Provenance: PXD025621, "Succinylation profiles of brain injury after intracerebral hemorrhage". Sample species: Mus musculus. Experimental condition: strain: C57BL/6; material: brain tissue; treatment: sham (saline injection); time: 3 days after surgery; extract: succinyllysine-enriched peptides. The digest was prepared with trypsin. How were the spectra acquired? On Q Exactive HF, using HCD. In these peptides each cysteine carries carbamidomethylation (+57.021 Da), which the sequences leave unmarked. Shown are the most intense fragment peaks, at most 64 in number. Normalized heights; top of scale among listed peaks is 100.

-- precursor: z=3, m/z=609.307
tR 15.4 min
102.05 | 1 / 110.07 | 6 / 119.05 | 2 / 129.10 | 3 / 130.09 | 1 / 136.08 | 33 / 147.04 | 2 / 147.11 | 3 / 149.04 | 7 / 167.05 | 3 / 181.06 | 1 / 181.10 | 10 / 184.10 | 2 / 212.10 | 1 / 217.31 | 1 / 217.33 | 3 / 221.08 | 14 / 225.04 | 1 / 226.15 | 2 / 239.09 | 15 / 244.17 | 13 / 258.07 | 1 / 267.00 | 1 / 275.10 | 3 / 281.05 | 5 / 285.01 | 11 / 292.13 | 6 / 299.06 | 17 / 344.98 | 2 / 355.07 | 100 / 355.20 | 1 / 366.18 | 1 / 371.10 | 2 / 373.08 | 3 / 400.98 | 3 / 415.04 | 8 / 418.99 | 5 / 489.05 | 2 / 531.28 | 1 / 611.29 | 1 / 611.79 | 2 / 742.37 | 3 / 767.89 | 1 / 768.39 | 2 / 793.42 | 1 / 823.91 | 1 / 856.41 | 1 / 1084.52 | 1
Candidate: YQLSIHK[Succinyl]NPNASEPK
Confidence: 0.99
Not ruled out: none
Elemental formula: C80H124N22O27
Explained intensity: 27%
Cleavages seen: 8 of 14
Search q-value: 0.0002
From protein: Sodium/potassium-transporting ATPase subunit alpha-1 (Atp1a1, Q8VDN2)
Precursor neutral mass: 1824.899 Da
Residues the ladder does not order: Y1-Q2, L3-I5, P9-N10, A11-E13
Interpreted peaks: 102.05 is immonium E, 110.07 is immonium H, 129.10 is y(1)-18, 130.09 is y(1)-17, 136.08 is immonium Y, 147.11 is y(1), 226.15 is y(2)-18, 244.17 is y(2), 275.10 is b(2)-17, 292.13 is b(2), 355.20 is y(3)-18, 531.28 is y(5), 611.29 is y(10)^2, 611.79 is y(10)^2 isotope, 742.37 is y(7), 767.89 is y(13)^2, 768.39 is y(13)^2 isotope, 856.41 is y(8), 1084.52 is y(9)